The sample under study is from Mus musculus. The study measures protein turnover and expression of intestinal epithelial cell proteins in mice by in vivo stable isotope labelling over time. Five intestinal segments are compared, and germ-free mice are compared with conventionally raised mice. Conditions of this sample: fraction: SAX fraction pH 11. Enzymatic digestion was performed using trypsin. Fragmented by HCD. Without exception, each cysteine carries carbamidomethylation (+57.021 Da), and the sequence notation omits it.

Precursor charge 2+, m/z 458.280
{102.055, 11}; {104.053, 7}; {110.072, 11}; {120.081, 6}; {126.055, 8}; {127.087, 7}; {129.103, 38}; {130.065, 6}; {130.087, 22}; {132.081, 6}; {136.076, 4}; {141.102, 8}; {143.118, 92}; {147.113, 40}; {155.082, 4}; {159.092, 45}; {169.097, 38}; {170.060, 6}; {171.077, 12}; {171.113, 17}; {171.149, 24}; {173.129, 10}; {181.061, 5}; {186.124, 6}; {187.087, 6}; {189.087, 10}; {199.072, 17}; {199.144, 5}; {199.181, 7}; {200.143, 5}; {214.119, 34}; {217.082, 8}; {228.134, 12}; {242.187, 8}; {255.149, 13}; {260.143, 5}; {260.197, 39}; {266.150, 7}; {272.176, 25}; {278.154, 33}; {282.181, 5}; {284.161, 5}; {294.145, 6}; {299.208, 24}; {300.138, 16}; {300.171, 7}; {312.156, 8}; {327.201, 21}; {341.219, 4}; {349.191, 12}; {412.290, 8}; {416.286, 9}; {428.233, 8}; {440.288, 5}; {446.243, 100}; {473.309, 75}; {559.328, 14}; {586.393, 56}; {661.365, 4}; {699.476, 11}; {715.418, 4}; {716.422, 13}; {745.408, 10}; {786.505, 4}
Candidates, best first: {"ESILGGVLK": "99%"}
Mods: none; Chemical formula: C41H74N10O13; Calculated monoisotopic mass: 914.5437 Da; Intensity explained: 39%; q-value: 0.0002; Taxon: Mus musculus; Residues the ladder does not order: G6-V7
Peaks accounted for:
y1	147.113
y2	260.197
y4	416.286
y5	473.309
y6	586.393
y7	699.476
y8	786.505
b2	217.082
y1-H2O	129.103
y1-NH3	130.087
y2-H2O	242.187
b2-H2O	199.072
b3-H2O	312.156
a1	102.055
a2	189.087
GGV internal	214.119
LGG internal	228.134
LGGV internal	327.201
ILGG internal	341.219